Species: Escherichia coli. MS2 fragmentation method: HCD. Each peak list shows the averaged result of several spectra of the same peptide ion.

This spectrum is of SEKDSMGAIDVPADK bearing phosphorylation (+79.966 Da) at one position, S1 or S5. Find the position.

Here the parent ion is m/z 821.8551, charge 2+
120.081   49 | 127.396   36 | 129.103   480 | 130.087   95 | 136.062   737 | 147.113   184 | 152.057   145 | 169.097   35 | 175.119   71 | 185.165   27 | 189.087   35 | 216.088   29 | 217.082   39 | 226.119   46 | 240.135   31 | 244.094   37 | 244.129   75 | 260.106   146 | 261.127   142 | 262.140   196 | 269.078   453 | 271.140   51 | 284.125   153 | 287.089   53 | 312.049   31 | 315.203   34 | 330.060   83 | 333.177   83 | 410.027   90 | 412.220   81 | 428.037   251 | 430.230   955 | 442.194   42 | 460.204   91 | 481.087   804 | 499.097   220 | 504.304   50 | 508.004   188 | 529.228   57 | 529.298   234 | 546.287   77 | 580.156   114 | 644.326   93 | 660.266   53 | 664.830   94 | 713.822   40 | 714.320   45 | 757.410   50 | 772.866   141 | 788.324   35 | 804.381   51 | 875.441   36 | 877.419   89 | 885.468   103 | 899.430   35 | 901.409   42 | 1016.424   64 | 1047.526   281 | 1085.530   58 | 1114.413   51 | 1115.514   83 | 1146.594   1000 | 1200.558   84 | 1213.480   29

The modification is on S5: SEKDS(+79.97)MGAIDVPADK. Agreement with b2 at 217.082, b4 at 460.204 and y13 2+ at 713.822 is found for S5 but not for S1.

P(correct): 0.99
Interpreted peaks:
- 147.113: y1
- 262.140: y2
- 333.177: y3
- 430.230: y4
- 529.298: y5
- 644.326: y6
- 757.410: y7
- 885.468: y9
- 713.822: y13 2+
- 217.082: b2
- 460.204: b4
- 1114.413: b10
- 1213.480: b11
- 129.103: y1-H2O
- 130.087: y1-NH3
- 244.129: y2-H2O
- 412.220: y4-H2O
- 1085.530: y11-H3PO4
- 1200.558: y12-H3PO4
- 664.830: y13-H3PO4 2+
- 442.194: b4-H2O
- 529.228: b5-H3PO4
- 660.266: b6-H3PO4
- 788.324: b8-H3PO4
- 901.409: b9-H3PO4
- 1115.514: b11-H3PO4
- 189.087: a2
- 772.866: precursor-H3PO4 2+
- 260.106: internal-MGA
- 284.125: internal-PAD
- 714.320: y13 2+ M+1